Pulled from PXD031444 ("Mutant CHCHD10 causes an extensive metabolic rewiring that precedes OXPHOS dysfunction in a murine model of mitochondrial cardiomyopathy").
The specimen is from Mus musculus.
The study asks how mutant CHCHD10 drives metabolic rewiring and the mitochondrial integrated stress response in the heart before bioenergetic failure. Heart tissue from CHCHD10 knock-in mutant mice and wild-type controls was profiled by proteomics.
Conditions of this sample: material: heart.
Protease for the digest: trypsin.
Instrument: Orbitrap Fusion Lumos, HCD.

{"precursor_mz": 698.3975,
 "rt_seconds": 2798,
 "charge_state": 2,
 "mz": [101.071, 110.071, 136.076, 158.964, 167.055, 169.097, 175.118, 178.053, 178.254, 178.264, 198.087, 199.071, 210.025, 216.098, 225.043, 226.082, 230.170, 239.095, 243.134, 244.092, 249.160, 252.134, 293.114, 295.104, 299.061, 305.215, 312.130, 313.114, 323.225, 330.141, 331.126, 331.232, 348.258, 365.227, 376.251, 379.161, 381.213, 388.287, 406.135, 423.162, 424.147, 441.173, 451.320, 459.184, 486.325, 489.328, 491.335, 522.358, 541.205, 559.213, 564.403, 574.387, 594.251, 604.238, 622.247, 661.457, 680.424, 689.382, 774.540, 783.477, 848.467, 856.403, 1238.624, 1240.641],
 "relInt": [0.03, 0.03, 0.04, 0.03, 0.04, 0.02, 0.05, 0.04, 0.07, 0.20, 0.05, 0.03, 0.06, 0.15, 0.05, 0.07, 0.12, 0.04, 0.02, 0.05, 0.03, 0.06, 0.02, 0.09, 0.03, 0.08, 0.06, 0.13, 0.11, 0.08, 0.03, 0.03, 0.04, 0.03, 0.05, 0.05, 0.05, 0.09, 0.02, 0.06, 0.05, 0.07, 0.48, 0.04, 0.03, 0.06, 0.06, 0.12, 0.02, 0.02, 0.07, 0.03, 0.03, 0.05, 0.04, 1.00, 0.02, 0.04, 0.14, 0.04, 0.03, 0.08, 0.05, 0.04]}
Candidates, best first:
- ENSQYLPIK(+304.21) [99%]
Modified residues: a TMTpro tag on K9
Elemental formula: C57[13C]7H103N13[15N]2O19
Intensity explained: 54%
Cleavages seen: 7 of 8
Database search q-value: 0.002
Protein: Complement C5 (C5, P06684)
Protein positions: 1124-1132
Protein's organism: Mus musculus
Order not fixed by the main ion series: E1-N2
Fragment matches: 101.071 -> imm. Q, 136.076 -> imm. Y, 216.098 -> a2, 226.082 -> b2-H2O, 244.092 -> b2, 305.215 -> intact tag, 312.130 -> NSQ-H2O internal, 313.114 -> b3-H2O, 330.141 -> NSQ internal, 331.126 -> b3, 379.161 -> SQY internal, 441.173 -> b4-H2O, 451.320 -> y1, 459.184 -> b4, 564.403 -> y2, 594.251 -> a5, 604.238 -> b5-H2O, 622.247 -> b5, 661.457 -> y3, 774.540 -> y4